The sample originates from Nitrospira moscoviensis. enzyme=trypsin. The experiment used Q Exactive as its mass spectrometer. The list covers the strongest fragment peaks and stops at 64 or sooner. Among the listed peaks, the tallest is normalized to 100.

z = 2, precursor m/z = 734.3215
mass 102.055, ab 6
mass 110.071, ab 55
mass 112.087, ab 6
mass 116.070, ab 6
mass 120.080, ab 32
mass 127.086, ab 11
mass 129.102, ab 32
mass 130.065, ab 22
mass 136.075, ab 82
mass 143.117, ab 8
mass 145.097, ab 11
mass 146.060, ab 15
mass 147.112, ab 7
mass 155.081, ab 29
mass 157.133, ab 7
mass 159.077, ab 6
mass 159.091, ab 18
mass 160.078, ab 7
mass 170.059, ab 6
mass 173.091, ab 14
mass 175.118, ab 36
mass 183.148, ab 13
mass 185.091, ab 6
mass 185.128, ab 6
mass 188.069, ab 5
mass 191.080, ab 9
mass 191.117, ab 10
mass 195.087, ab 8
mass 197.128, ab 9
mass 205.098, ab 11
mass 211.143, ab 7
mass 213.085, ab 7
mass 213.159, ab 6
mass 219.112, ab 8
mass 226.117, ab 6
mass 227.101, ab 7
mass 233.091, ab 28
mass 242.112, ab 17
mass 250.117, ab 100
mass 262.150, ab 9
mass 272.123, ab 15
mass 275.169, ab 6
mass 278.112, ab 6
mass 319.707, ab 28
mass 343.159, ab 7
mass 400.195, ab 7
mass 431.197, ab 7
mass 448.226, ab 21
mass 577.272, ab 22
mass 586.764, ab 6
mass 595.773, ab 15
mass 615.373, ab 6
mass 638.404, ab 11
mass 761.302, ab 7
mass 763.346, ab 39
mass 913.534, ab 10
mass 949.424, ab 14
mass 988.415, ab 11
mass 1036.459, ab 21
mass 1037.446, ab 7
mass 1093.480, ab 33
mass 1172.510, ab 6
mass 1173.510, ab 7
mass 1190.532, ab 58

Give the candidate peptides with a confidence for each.
NYPGSWWEWSR, probability 0.99

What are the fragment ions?
E immonium: 102.055
R-NH3 immonium: 112.087
int PG-CO: 127.086
Y immonium: 136.075
int PG: 155.081
W immonium: 159.091
y(1): 175.118
int PGS: 242.112
a(2): 250.117
y(2): 262.150
b(2): 278.112
y(3)-NH3: 431.197
y(3): 448.226
y(4): 577.272
y(9)-H2O(2+): 586.764
y(9)(2+): 595.773
y(5): 763.346
y(6): 949.424
y(7): 1036.459
y(8): 1093.480
y(9)-NH3: 1173.510
y(9): 1190.532

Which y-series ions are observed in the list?
y1, y2, y3, y4, y5, y6, y7, y8 and y9.

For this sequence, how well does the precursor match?
Computed m/z 734.3257, giving -5.7 ppm error.